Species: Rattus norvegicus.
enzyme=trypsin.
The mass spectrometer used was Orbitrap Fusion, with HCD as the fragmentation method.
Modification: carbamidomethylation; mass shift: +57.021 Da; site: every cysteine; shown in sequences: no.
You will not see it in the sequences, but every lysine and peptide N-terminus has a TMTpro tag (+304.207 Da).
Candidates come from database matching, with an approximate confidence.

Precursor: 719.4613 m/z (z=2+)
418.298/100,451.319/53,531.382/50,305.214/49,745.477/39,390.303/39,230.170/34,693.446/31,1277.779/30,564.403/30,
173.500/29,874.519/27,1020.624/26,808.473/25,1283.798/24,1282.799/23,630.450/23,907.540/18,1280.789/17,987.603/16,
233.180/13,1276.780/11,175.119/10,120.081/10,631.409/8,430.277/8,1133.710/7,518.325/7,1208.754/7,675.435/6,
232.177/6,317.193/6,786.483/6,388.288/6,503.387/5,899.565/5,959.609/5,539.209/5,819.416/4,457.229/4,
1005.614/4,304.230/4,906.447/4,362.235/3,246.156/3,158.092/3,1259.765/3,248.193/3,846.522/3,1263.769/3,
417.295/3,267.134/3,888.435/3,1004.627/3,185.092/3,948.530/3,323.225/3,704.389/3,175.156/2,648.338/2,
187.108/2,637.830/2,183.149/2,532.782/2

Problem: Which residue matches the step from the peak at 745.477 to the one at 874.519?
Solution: The distance between the peaks is 129.042, which fits the residue mass of glutamate (E), 129.043.

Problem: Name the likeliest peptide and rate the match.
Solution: IIVDELK (near certain)

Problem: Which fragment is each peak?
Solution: 418.298 -> b1; 451.319 -> y1; 531.382 -> b2; 305.214 -> intact tag; 745.477 -> b4; 390.303 -> a1; 693.446 -> y3; 564.403 -> y2; 874.519 -> b5; 1020.624 -> y6; 808.473 -> y4; 630.450 -> b3; 907.540 -> y5; 987.603 -> b6; 675.435 -> y3-H2O; 503.387 -> a2; 959.609 -> a6; 457.229 -> int. IVDE; 846.522 -> a5

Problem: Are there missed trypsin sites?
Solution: Missed cleavages: none.

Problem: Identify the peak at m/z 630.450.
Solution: Peak m/z 630.450 -> b3: the first 3 residues (IIV), charge 1+.

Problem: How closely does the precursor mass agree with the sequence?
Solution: Theoretical m/z = 719.4623, thus error = -1.3 ppm.

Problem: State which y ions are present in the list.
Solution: y1, y2, y3, y4, y5 and y6.